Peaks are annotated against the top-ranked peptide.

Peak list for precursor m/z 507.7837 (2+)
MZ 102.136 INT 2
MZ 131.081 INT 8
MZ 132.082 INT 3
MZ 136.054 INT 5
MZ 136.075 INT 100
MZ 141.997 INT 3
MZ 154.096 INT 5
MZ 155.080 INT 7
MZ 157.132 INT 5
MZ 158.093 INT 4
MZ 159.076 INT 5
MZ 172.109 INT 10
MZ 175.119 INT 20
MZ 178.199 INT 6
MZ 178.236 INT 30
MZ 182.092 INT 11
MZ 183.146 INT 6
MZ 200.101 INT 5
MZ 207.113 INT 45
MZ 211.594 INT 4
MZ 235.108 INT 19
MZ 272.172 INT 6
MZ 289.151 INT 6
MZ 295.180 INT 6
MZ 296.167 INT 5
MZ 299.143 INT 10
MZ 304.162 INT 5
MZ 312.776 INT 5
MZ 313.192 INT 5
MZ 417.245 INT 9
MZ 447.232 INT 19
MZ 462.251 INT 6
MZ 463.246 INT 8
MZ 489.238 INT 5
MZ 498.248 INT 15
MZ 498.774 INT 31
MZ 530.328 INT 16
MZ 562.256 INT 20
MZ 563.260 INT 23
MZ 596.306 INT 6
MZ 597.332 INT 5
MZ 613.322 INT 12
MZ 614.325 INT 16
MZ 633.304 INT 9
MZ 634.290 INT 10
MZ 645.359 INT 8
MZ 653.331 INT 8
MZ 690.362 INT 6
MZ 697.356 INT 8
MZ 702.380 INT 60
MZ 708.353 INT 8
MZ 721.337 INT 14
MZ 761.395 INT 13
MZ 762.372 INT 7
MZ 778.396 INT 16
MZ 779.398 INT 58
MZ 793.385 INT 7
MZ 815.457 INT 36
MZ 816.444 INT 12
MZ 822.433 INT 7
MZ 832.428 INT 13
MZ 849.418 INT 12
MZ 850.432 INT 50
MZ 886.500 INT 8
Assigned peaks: 175.119 (y1 +R), 304.162 (y2 +E), 417.245 (y3 +L), 530.328 (y4 +L), 645.359 (y5 +D), 702.380 (y6 +G), 815.457 (y7 +I), 886.500 (y8 +A), 200.101 (b2 +QA), 313.192 (b3 +I), 158.093 (y1-NH3), 182.092 (b2-H2O), 295.180 (b3-H2O), 822.433 (b8-H2O), 172.109 (a2), 498.774 (precursor-H2O^2)
Peptide: QAIGDLLER (secure)
Mods: none
Formula: C43H75N13O15
Monoisotopic mass: 1013.5506 Da
Bond coverage: 8 of 8
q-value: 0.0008
Order not fixed by the main ion series: none

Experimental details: The material is from Pyropia haitanensis. The study asks how the intertidal red alga Neoporphyra haitanensis responds at the protein level to desiccation and rehydration cycling. Thalli were air-dried to set relative water contents and then rehydrated. These runs compare fully hydrated thalli with thalli dried to 5% relative water content, using label-free proteomics. Conditions of this sample: material: thalli; treatment: hydrated (control). The protein sample was treated with trypsin for digestion. MS instrument: Orbitrap Fusion Lumos | fragmentation: HCD.